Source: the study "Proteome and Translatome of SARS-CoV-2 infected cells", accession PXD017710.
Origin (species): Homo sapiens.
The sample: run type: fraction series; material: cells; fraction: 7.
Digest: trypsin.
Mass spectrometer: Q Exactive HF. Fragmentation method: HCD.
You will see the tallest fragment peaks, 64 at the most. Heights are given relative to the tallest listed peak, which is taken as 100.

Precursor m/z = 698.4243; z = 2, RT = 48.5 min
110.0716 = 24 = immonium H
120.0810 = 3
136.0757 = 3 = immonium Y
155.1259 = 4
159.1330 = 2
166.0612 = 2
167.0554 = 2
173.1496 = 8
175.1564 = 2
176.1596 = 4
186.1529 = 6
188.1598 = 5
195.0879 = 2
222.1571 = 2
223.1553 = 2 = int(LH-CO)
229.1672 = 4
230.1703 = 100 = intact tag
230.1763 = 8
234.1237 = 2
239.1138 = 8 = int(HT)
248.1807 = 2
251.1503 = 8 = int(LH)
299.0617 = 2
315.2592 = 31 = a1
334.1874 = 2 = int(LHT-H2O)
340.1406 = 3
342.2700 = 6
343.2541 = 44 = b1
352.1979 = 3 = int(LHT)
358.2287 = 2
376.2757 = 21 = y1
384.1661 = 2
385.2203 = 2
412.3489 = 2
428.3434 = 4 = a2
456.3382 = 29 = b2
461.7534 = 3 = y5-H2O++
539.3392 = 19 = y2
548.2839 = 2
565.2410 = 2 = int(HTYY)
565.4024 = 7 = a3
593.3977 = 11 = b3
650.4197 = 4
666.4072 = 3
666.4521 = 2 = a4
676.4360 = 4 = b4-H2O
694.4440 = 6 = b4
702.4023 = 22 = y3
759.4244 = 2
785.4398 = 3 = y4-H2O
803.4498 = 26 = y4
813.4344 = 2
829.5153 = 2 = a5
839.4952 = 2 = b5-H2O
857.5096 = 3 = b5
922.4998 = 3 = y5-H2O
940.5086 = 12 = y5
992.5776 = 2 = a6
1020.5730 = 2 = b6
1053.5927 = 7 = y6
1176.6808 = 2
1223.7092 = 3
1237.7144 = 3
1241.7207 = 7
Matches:
1) [+229.1629]-ILHTYYK[+229.1629], probability 99%
PTMs: a TMT 6/10/11-plex tag on the N-terminus and a TMT 6/10/11-plex tag on K7 | Precursor mass error: +0.9 ppm | Share of listed intensity explained: 81% | Bonds covered: 6 of 6 | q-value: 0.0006 | Measured neutral mass: 1394.834 Da